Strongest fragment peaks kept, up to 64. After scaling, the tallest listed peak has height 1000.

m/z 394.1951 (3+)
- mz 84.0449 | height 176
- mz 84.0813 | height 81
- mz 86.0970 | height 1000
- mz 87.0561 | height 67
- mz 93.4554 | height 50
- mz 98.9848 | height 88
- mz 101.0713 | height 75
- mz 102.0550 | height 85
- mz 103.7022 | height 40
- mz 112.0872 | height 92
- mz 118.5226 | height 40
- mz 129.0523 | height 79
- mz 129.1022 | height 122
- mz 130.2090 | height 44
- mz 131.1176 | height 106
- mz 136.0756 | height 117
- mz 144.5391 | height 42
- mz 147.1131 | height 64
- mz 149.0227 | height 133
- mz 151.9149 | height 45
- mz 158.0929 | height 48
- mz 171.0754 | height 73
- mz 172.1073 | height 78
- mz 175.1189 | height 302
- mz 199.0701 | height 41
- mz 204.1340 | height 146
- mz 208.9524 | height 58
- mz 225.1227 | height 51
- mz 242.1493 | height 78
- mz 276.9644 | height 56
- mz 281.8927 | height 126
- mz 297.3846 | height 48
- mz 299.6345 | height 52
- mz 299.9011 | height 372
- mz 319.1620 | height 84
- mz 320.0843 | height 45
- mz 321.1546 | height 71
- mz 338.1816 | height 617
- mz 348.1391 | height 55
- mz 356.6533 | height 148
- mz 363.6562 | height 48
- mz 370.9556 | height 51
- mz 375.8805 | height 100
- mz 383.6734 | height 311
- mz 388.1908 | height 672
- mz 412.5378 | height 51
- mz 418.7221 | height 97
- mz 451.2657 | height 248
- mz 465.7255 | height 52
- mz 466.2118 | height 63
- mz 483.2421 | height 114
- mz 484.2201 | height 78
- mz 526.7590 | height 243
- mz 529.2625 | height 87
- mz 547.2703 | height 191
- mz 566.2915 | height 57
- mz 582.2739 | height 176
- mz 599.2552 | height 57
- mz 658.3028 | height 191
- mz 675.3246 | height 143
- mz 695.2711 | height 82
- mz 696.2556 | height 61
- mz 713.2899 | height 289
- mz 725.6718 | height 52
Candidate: QSERNDIYR, 0.99
Modified residues: none
Error: +0.2 ppm
Share of listed intensity explained: 54%
Bond coverage: 7 of 8
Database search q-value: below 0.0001
Source protein: Glutamate--tRNA ligase (gltX, A0ABN3ZL38)
Position in protein: 85-93
Protein's organism: Bacillus atrophaeus
Neutral mass: 1179.563 Da
Residues the ladder does not order: R4-N5
Labelled peaks: Imm-L/I = 86.10; p-18(3+) = 388.19; y2 = 338.18; y1 = 175.12; b6-17 = 713.29; y3 = 451.27; y8(2+) = 526.76; Imm-E-18 = 84.04; b6-18(2+) = 356.65; Imm-Y = 136.08; y7(2+) = 483.24; y6(2+) = 418.72; Imm-R-17 = 112.09; Imm-E = 102.06; a1 = 101.07; y2-17 = 321.15; Imm-N = 87.06; y4 = 566.29; b5-17(2+) = 299.63; y1-17 = 158.09; b2-17 = 199.07

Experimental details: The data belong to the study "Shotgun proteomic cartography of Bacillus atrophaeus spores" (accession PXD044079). Organism of origin: Bacillus atrophaeus ATCC 9372. The sample: strain: ATCC 9372; material: spores; extract: SDS-PAGE single band, trypsin digest. Protease: trypsin. What were the spectra measured on? Q Exactive HF.